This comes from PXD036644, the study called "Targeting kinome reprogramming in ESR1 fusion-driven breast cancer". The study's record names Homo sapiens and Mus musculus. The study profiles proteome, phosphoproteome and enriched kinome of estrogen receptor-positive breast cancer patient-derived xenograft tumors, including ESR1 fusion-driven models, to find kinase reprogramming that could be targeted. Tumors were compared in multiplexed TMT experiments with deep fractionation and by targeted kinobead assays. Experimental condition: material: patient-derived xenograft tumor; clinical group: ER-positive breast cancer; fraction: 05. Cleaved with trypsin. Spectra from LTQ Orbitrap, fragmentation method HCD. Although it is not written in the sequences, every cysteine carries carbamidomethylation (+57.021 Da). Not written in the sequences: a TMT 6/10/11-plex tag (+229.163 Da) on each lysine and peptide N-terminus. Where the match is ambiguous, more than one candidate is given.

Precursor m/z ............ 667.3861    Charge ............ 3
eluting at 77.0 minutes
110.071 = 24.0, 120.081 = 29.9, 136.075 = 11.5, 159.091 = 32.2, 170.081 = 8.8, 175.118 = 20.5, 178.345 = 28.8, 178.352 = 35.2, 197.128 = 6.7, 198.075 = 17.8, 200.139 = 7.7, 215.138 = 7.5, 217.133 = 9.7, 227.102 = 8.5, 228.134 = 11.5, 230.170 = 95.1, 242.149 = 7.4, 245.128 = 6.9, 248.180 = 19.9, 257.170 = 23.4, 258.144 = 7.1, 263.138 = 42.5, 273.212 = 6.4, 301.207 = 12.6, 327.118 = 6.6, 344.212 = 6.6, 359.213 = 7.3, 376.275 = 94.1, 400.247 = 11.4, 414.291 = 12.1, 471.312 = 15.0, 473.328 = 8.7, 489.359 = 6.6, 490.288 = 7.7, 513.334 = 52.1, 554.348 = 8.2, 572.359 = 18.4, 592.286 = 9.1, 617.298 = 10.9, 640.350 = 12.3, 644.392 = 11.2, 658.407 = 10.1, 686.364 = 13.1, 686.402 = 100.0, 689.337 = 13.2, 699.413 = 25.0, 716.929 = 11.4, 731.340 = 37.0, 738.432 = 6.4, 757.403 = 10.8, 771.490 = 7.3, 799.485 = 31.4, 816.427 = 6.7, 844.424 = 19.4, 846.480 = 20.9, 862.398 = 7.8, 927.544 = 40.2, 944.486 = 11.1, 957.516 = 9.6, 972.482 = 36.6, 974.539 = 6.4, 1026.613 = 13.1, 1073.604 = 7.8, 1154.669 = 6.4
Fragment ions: 376.275 -> y1 | 513.334 -> y2 | 257.170 -> y2^2 | 699.413 -> y3 | 846.480 -> y4 | 974.539 -> y5 | 1073.604 -> y6 | 301.207 -> b1 | 414.291 -> b2 | 471.312 -> b3 | 572.359 -> b4 | 686.402 -> b5 | 799.485 -> b6 | 927.544 -> b7 | 1026.613 -> b8 | 1154.669 -> b9 | 957.516 -> y5-NH3 | 554.348 -> b4-H2O | 273.212 -> a1 | 658.407 -> a5 | 771.490 -> a6 | 200.139 -> int(NL-CO) | 228.134 -> int(NL) | 242.149 -> int(LQ) | 110.071 -> immonium H | 120.081 -> immonium F | 159.091 -> immonium W | 230.170 -> intact tag
Leading candidate: ALGTNLQVQFWHK (confident, 99%)
Precursor mass error: -2.2 ppm; Intensity explained: 59%; Backbone bonds with an ion: 12 of 12; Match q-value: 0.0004; Source protein: Deoxyribonuclease-2-alpha (DNASE2, O00115); Protein positions: 246-258; Protein's organism: Homo sapiens; Peptide ends: one end was not made by the enzyme; Residues whose order the peaks leave open: none